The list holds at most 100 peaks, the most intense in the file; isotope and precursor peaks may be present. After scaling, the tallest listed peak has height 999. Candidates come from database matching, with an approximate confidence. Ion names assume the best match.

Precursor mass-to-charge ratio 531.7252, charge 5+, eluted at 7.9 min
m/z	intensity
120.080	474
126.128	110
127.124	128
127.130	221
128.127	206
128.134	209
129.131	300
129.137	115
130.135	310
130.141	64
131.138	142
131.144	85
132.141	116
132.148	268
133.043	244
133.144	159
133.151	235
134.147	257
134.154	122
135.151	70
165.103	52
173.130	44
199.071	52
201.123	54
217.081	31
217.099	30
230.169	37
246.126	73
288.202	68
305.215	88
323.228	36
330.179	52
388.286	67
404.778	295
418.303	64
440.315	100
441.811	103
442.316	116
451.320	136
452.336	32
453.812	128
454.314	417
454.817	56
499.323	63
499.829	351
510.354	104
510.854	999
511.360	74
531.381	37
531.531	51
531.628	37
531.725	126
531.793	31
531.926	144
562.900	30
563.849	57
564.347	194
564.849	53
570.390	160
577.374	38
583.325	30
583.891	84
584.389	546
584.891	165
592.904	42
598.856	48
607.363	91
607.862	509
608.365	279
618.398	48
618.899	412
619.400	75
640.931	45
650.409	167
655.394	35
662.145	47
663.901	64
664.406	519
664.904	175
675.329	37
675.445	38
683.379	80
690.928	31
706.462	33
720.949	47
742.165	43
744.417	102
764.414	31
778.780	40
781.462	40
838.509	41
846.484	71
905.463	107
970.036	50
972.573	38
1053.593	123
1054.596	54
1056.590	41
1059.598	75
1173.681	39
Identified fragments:
451.320: y(1)
442.316: y(2)++
499.829: y(3)++
564.347: y(4)++
607.862: y(5)++
744.417: y(7)++
583.325: y(9)+++
404.778: b(2)++
454.314: b(3)++
510.854: b(4)++
584.389: b(5)++
664.406: b(6)++
720.949: b(7)++
598.856: y(5)-H2O++
655.394: b(6)-H2O++
531.725: precursor^5
199.071: internal-SE-H2O
201.123: internal-LS
217.081: internal-SE
120.080: Imm-F
133.043: Imm-C(cam)
305.215: intact tag
126.128: tag reporter
127.124: tag reporter
127.130: tag reporter
128.127: tag reporter
128.134: tag reporter
129.131: tag reporter
129.137: tag reporter
130.135: tag reporter
130.141: tag reporter
131.138: tag reporter
131.144: tag reporter
132.141: tag reporter
132.148: tag reporter
133.144: tag reporter
133.151: tag reporter
134.147: tag reporter
134.154: tag reporter
135.151: tag reporter
454.817: b(3)++ 13C
511.360: b(4)++ 13C
531.926: precursor^5 13C
564.849: y(4)++ 13C
584.891: b(5)++ 13C
608.365: y(5)++ 13C
664.904: b(6)++ 13C
Candidates:
#1 (tmtpro)-K(tmtpro)AVLFC(cam)LSEDK(tmtpro)K(tmtpro) (99%)
Elemental formula: C96[13C]28H208N20[15N]8O31S
Calculated mass: 2653.5983 Da
Share of listed intensity explained: 73%
Bond coverage: 10 of 11
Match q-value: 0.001
Species: Homo sapiens
Measured neutral mass: 2653.590 Da
Stretches of unproven order: K1-A2

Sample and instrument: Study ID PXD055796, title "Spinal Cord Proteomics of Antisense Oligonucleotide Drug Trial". Taxon: Homo sapiens. The sample: run type: fraction series; material: spinal cord tissue; extract: high-pH reversed-phase peptide fraction; fraction: 43. Digestion: trypsin. Instrument: Orbitrap Astral; fragmentation: HCD.